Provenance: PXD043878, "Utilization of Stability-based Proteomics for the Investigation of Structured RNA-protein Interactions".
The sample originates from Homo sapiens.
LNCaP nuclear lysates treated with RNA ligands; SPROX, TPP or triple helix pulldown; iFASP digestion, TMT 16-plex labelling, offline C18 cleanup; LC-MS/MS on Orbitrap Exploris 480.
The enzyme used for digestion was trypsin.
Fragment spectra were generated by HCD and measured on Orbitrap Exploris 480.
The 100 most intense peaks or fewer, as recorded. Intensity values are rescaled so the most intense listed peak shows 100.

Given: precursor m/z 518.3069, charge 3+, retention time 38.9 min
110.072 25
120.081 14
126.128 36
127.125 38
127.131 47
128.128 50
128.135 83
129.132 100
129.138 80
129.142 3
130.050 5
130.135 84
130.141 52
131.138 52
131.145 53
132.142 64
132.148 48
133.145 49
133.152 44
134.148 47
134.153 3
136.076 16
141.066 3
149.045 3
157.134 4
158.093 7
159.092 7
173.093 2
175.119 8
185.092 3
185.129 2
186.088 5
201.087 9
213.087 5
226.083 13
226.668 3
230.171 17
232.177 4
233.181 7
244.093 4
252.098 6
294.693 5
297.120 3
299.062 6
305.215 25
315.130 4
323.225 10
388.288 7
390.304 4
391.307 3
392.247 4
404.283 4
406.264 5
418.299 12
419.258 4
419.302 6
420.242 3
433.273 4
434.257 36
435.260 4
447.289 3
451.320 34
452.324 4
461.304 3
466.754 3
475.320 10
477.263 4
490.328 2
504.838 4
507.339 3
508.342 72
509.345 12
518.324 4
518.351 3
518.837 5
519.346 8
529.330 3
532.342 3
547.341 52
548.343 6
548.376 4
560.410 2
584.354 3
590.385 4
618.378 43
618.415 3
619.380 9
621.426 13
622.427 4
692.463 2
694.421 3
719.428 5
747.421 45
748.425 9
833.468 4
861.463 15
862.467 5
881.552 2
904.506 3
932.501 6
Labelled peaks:
- 451.32: y1
- 508.34: y2
- 621.43: y3
- 692.46: y4
- 434.26: b1
- 547.34: b2
- 618.38: b3
- 747.42: b4
- 861.46: b5
- 932.50: b6
- 490.33: y2-18
- 529.33: b2-18
- 406.26: a1
- 590.39: a3
- 719.43: a4
- 833.47: a5
- 904.51: a6
- 157.13: internal-IA-28
- 158.09: internal-NA-28
- 173.09: internal-AE-28
- 185.13: internal-IA
- 186.09: internal-NA
- 201.09: internal-AE
- 226.08: internal-EN-18
- 244.09: internal-EN
- 297.12: internal-AEN-18
- 315.13: internal-AEN
- 305.22: tag ion
- 126.13: reporter
- 127.13: reporter
- 127.13: reporter
- 128.13: reporter
- 128.14: reporter
- 129.13: reporter
- 129.14: reporter
- 129.14: reporter
- 130.14: reporter
- 130.14: reporter
- 131.14: reporter
- 131.15: reporter
- 132.14: reporter
- 132.15: reporter
- 133.15: reporter
- 133.15: reporter
- 134.15: reporter
- 134.15: reporter
- 435.26: b1+i
- 452.32: y1+i
- 509.35: y2+i
- 548.34: b2+i
- 619.38: b3+i
- 622.43: y3+i
- 748.43: b4+i
- 862.47: b5+i
Likeliest peptide: [TMTpro]-EIAENALGK[TMTpro]
Confidence: 0.99
Elemental formula: C56[13C]14H119N13[15N]4O21 | Calculated monoisotopic mass: 1551.9118 Da | Precursor error: -8.3 ppm | Explained intensity: 84% | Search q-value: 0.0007 | Protein's organism: Homo sapiens | Measured neutral mass: 1551.899 Da | Order taken from the database: none